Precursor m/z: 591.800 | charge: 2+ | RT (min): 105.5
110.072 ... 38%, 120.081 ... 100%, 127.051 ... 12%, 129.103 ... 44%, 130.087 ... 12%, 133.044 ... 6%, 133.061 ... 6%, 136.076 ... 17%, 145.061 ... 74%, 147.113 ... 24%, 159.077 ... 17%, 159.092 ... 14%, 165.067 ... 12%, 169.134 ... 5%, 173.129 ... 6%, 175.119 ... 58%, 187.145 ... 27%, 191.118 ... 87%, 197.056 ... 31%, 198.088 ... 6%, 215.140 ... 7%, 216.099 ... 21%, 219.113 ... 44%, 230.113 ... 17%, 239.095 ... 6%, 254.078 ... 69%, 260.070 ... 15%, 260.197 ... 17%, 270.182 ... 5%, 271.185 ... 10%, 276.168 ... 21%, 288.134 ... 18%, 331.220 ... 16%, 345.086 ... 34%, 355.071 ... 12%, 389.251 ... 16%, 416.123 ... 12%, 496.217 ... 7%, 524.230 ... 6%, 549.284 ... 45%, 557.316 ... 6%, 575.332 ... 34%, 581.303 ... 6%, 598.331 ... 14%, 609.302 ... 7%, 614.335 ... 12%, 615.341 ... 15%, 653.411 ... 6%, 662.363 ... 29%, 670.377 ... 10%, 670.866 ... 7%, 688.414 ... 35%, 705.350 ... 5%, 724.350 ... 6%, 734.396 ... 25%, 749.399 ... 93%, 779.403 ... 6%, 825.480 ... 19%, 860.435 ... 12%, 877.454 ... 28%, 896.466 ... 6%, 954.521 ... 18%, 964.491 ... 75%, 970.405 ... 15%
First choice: AFSQSIC[+57.0215]LTR (confidence 0.99)
Mods: carbamidomethylation on C7
Explained intensity: 47%
Source protein: Zinc finger protein 501 (ZNF501, Q96CX3)
Matched peaks:
immonium F 120.081
immonium C(cam) 133.044
y1 175.119
internal LT-CO 187.145
a2 191.118
internal SQ-H2O 198.088
internal LT 215.140
internal SQ 216.099
b2 219.113
y2 276.168
b3-H2O 288.134
y3 389.251
y4 549.284
y5 662.363
y6 749.399
y7-NH3 860.435
y7 877.454
y8 964.491

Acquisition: The biological material was derived from Homo sapiens. Peptides were produced with trypsin as the protease. Fragmentation: HCD.